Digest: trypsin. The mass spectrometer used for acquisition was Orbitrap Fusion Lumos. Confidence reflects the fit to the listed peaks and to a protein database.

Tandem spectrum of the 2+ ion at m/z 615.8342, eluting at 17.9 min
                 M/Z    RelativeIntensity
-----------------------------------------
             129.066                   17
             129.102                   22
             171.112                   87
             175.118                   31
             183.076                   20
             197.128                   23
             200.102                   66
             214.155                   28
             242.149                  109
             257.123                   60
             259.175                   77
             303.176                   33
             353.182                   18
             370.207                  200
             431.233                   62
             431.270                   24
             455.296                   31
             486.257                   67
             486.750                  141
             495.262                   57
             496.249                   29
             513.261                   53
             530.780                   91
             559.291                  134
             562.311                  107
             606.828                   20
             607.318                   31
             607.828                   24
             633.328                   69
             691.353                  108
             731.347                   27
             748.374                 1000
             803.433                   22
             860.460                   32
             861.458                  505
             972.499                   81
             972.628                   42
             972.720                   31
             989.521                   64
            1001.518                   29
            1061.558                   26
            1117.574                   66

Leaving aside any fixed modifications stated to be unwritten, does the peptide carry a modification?
No, none.

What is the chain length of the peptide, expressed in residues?
Length: 11 residues.

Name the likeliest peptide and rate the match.
LGAQIGEMKQR
Assignment confidence: very strong, 99%

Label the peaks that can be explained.
748.374 = y6, 861.458 = y7, 370.207 = b4, 486.750 = y8-NH3²⁺, 559.291 = y10²⁺, 242.149 = b3, 691.353 = y5, 562.311 = y4, 530.780 = y9²⁺, 171.112 = b2, 972.499 = y8-NH3, 486.257 = y8-H2O²⁺, 200.102 = internal-AQ, 1117.574 = y10, 989.521 = y8, 431.233 = y7²⁺, 257.123 = internal-GAQ, 495.262 = y8²⁺, 303.176 = y2, 175.118 = y1, 607.318 = parent-NH3²⁺, 214.155 = a3, 731.347 = y6-NH3, 431.270 = y3, 606.828 = parent-H2O²⁺, 353.182 = b4-NH3, 129.066 = internal-GA

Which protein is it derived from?
Kinase, SCY1 (SS50377_17229, V6LEZ7), residues 575 to 585.

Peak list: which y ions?
y1, y2, y3, y4, y5, y6, y7, y8, y9 and y10.